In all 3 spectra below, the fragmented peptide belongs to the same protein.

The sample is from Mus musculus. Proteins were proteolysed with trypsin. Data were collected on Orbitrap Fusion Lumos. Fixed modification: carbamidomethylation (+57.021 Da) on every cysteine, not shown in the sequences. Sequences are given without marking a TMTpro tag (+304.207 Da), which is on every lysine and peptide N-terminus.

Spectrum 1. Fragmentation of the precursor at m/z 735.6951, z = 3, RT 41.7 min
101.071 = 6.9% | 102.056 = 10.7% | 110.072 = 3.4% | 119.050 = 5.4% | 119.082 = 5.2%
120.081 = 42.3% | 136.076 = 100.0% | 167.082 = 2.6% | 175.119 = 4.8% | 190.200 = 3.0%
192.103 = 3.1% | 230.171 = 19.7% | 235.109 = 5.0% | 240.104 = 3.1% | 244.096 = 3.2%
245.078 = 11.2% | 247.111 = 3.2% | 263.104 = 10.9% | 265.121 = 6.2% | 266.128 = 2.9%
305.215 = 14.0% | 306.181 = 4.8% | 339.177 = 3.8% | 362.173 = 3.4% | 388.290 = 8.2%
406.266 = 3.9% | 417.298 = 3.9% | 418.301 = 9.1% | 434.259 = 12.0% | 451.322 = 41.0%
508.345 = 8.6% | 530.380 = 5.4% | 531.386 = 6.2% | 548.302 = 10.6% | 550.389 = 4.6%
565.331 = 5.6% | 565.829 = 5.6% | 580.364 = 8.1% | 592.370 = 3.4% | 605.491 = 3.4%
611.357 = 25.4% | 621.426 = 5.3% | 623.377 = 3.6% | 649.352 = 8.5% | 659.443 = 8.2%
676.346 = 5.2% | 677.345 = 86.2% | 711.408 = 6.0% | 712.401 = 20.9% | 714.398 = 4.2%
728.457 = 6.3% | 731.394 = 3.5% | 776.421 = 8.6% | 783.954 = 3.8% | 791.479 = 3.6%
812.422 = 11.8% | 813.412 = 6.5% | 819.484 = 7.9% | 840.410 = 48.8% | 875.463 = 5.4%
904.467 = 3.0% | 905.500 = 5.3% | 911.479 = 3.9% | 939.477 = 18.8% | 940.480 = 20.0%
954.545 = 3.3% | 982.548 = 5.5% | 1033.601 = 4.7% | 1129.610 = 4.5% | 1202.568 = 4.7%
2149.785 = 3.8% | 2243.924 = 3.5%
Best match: ENEYVFDEYTCK (99%)
Explained peaks:
- y1, 451.322
- y2, 611.357
- y2 2+, 306.181
- y3, 712.401
- y4, 875.463
- b1, 434.259
- b2, 548.302
- b3, 677.345
- b4, 840.410
- b5, 939.477
- a1, 406.266
- a3, 649.352
- a5, 911.479
- internal-FD-CO, 235.109
- internal-DE, 245.078
- internal-YT-H2O, 247.111
- internal-FD, 263.104
- internal-YT, 265.121
- internal-VFD, 362.173
- imm E, 102.056
- imm F, 120.081
- imm Y, 136.076
- cleaved tag, 305.215
- b5 M+1, 940.480

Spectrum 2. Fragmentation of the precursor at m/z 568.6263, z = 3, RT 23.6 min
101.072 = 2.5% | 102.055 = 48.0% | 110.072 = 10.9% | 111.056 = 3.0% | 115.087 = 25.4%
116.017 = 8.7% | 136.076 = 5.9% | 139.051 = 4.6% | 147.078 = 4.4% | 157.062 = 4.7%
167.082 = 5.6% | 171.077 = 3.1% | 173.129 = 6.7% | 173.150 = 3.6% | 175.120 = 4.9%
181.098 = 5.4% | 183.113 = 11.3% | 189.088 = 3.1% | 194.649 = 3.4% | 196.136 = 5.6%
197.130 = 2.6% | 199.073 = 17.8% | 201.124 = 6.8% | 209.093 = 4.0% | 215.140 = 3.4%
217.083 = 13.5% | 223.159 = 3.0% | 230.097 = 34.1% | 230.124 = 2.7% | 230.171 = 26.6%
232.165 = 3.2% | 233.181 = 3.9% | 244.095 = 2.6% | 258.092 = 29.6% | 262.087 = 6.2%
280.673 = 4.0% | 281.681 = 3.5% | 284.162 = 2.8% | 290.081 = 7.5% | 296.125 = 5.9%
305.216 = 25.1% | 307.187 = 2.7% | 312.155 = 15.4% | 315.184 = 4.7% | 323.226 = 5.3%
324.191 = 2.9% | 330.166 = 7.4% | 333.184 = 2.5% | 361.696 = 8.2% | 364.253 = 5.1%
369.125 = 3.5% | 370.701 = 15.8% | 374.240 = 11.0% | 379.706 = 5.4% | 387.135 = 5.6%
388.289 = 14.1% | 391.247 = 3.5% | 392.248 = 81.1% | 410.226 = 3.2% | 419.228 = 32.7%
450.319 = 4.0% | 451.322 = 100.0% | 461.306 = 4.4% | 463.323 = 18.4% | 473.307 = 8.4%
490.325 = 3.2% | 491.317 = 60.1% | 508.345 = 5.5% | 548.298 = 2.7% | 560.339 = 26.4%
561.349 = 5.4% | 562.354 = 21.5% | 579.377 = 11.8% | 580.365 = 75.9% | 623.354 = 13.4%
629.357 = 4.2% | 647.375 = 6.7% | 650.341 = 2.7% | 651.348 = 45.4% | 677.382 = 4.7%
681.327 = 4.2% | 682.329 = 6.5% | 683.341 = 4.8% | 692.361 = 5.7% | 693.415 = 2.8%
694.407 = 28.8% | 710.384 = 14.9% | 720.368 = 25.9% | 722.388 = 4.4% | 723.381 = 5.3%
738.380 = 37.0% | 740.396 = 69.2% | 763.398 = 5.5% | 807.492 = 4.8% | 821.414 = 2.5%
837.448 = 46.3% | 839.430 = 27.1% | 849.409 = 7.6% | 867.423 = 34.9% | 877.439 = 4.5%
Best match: SVCSEPCEK (99%)
Explained peaks:
- y1, 451.322
- y2, 580.365
- y3, 740.396
- y3 2+, 370.701
- y4, 837.448
- y4 2+, 419.228
- b1, 392.248
- b2, 491.317
- b3, 651.348
- b4, 738.380
- b5, 867.423
- y2-H2O, 562.354
- y2-H2O 2+, 281.681
- y3-H2O, 722.388
- y3-H2O 2+, 361.696
- y4-H2O 2+, 410.226
- b2-H2O, 473.307
- b4-H2O, 720.368
- b5-H2O, 849.409
- a1, 364.253
- a2, 463.323
- a3, 623.354
- a4, 710.384
- a5, 839.430
- internal-SE-CO, 189.088
- internal-SE-H2O, 199.073
- internal-SE, 217.083
- internal-PC-CO, 230.097
- internal-PC, 258.092
- internal-CE-CO, 262.087
- internal-CE, 290.081
- internal-EPC-H2O, 369.125
- internal-EPC, 387.135
- imm E, 102.055
- cleaved tag, 305.216

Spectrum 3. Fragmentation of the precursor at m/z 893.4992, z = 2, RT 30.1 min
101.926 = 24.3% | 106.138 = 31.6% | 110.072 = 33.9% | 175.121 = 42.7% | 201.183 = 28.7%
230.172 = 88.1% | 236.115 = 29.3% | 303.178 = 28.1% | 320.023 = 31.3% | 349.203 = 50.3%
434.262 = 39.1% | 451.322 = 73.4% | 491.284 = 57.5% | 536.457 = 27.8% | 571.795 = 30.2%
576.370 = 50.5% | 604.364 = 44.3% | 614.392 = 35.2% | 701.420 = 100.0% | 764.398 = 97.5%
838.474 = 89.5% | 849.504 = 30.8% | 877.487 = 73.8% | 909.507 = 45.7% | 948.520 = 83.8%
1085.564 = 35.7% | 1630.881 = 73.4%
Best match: EGICIAHSYK (99%)
Explained peaks:
- y1, 451.322
- y2, 614.392
- y3, 701.420
- y4, 838.474
- y5, 909.507
- b1, 434.262
- b2, 491.284
- b3, 604.364
- b4, 764.398
- b5, 877.487
- b6, 948.520
- b7, 1085.564
- a3, 576.370
- imm H, 110.072

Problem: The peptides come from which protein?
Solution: Metabotropic glutamate receptor 5 (Grm5, Q3UVX5).

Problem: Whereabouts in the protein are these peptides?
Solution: EGICIAHSYK (237-246), SVCSEPCEK (508-516), ENEYVFDEYTCK (538-549).

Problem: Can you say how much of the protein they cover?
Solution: Coverage by residue: 31 of 1203 (3%).